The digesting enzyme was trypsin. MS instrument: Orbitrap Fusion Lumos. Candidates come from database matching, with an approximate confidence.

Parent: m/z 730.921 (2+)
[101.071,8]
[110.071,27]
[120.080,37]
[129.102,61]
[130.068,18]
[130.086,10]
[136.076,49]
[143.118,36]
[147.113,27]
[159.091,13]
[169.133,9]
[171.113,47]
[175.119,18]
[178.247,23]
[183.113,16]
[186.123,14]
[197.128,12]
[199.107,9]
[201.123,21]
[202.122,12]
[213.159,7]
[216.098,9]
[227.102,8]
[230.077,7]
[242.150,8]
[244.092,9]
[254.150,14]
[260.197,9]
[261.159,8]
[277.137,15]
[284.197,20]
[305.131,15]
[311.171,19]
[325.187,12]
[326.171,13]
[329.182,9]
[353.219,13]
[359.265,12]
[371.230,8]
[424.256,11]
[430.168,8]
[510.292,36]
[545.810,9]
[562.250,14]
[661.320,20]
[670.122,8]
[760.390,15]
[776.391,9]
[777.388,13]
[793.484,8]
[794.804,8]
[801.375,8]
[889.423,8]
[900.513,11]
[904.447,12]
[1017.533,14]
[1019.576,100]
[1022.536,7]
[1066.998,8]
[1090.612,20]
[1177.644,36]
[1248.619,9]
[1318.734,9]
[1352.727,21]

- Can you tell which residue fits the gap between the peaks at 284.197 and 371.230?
  The difference is 87.033, which corresponds to serine (S), residue mass 87.032.

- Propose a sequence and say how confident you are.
  AVLSAPETYAVVLK
Conf.: near certain

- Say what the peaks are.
  147.113 -> y1 | 260.197 -> y2 | 359.265 -> y3 | 793.484 -> y7 | 1019.576 -> y9 | 510.292 -> y9^2 | 1090.612 -> y10 | 545.810 -> y10^2 | 1177.644 -> y11 | 171.113 -> b2 | 284.197 -> b3 | 371.230 -> b4 | 129.102 -> y1-18 | 130.086 -> y1-17 | 353.219 -> b4-18 | 424.256 -> b5-18 | 143.118 -> a2 | 183.113 -> int LS-18 | 199.107 -> int PE-28 | 201.123 -> int LS | 213.159 -> int VL | 227.102 -> int PE | 562.250 -> int PETYA | 661.320 -> int PETYAV | 136.076 -> imm. Y

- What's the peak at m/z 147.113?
  The peak at m/z 147.113 is assigned to y1, which represents the last residue (K), charge 1+.

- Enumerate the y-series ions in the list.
  y1, y2, y3, y7, y9, y10 and y11.

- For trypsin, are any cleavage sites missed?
  The peptide contains none.

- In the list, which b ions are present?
  b2, b3 and b4.